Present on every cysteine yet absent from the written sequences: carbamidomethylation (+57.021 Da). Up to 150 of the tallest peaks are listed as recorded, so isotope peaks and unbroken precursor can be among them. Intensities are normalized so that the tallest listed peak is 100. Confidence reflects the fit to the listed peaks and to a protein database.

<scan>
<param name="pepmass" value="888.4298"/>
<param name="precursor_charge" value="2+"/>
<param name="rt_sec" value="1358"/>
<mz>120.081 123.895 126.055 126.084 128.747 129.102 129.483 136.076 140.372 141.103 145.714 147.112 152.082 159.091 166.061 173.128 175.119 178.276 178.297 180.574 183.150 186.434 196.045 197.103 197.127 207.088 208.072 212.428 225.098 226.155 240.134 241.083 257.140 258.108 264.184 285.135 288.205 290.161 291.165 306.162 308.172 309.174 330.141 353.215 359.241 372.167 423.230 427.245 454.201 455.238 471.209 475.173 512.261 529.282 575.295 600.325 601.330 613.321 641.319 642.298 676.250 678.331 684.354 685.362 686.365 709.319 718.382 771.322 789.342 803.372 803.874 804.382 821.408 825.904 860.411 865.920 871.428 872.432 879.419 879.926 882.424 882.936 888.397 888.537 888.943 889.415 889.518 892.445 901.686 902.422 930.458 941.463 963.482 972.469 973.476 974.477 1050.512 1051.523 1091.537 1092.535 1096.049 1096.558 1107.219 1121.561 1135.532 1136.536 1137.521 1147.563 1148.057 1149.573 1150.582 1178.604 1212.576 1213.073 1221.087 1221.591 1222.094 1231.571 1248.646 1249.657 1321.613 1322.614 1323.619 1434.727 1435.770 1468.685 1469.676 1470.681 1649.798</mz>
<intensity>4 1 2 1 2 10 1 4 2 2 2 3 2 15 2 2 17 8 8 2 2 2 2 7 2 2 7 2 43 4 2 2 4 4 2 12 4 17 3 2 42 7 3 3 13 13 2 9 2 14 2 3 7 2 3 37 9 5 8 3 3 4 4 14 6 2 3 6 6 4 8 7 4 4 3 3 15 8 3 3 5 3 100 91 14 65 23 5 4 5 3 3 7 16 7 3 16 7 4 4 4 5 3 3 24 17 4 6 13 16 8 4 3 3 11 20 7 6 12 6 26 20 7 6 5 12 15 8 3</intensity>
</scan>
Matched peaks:
120.081 → Imm-F
136.076 → Imm-Y
159.091 → Imm-W
175.119 → y(1)
288.205 → y(2)
290.161 → b(3)-H2O
291.165 → b(3)-H2O+i
308.172 → b(3)
309.174 → b(3)+i
359.241 → y(3)
427.245 → a(4)
455.238 → b(4)
613.321 → a(5)
641.319 → b(5)
685.362 → y(6)
686.365 → y(6)+i
709.319 → b(12)(2+)
803.372 → y(13)(2+)
803.874 → y(13)(2+)+i
804.382 → y(13)(2+)+2i
871.428 → y(8)
872.432 → y(8)+i
879.419 → parent-H2O(2+)
879.926 → parent-H2O(2+)+i
972.469 → y(9)
973.476 → y(9)+i
974.477 → y(9)+2i
1135.532 → y(10)
1136.536 → y(10)+i
1321.613 → y(11)
1322.614 → y(11)+i
1323.619 → y(11)+2i
1468.685 → y(12)
1469.676 → y(12)+i
1470.681 → y(12)+2i
Shortlist:
1) GLHFWYTGEPNDALR (prob. 99%)
Modifications: none | Formula: C82H114N22O23 | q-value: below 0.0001 | From protein: Tetratricopeptide repeat protein 21B (Ttc21b, Q0HA38) | Location: 1029-1043 | Order not fixed by the main ion series: G1-L2, G8-E9, P10-D12

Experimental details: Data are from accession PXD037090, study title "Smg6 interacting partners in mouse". The biological material was derived from Mus musculus. Sample details: material: chromatoid body from testis; genotype: Smg6 germ-cell conditional knockout (Ngn3-Cre); extract: DDX4 immunoprecipitation (chromatoid body isolation). Digestion was done with trypsin. Measured on LTQ Orbitrap Elite (HCD).